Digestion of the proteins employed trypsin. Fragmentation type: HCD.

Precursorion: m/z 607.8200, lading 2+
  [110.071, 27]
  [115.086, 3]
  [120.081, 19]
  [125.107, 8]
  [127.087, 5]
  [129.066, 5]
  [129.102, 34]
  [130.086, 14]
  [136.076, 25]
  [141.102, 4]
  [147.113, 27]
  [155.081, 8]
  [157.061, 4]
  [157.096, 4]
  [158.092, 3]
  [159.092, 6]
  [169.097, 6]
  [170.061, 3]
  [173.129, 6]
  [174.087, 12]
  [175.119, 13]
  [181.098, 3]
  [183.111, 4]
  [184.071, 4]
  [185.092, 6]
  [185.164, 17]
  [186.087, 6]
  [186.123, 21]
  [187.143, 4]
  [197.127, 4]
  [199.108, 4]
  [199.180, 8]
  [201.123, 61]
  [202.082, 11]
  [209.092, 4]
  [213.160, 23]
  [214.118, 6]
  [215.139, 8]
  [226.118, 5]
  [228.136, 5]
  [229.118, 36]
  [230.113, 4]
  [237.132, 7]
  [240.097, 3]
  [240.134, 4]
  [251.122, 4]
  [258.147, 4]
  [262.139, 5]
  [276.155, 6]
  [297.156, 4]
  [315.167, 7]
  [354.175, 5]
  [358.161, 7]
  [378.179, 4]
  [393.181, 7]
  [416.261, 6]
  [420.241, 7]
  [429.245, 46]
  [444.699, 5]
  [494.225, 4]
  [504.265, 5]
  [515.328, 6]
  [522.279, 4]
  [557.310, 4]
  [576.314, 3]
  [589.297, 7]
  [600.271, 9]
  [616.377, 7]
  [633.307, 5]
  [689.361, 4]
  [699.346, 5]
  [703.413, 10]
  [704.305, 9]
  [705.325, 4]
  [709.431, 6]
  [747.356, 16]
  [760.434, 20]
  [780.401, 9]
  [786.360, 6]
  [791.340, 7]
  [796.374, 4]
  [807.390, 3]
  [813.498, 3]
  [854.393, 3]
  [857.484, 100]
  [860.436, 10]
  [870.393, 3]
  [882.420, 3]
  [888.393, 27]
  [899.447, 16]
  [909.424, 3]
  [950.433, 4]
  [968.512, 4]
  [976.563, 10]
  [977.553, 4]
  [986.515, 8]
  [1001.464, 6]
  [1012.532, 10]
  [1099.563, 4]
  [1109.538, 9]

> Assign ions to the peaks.
y1-NH3: 158.092
y1: 175.119
a2: 201.123
b2: 229.118
b3: 358.161
y3: 416.261
y8-H2O++: 420.241
y8++: 429.245
b5-H2O: 494.225
y4: 515.328
y5: 616.377
y6: 703.413
y7: 760.434
y8: 857.484
b9-H2O: 909.424
y9-H2O: 968.512

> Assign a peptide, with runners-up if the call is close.
DLEPGSTVQLR, 99%

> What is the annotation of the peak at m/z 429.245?
Peak m/z 429.245 -> y8++: the last 8 residues (PGSTVQLR), charge 2+.